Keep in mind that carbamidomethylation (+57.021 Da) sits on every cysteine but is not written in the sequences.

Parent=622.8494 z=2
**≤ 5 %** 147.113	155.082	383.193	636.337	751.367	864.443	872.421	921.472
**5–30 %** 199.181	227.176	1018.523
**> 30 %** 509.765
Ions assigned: 147.113 -> y1, 155.082 -> int. PG, 199.181 -> a2, 227.176 -> b2, 383.193 -> int. PGLN[+0.9840], 509.765 -> y9(2+), 636.337 -> y5, 751.367 -> y6, 864.443 -> y7, 921.472 -> y8, 1018.523 -> y9
First choice: LIPGLN[+0.9840]NLFDK
Certainty: 95%
PTMs: deamidation on N6 | Formula: C58H93N13O17 | Calculated monoisotopic mass: 1243.6812 Da | Precursor error: +2.4 ppm | Explained intensity: 99% | Backbone bonds with an ion: 6 of 10 | Protein: Short transient receptor potential channel 4-associated protein (TRPC4AP, Q8TEL6) | Residues whose order the peaks leave open: N7-D10

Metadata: Material from Homo sapiens was analysed. The proteins underwent trypsin digestion. How were the ions fragmented? By HCD.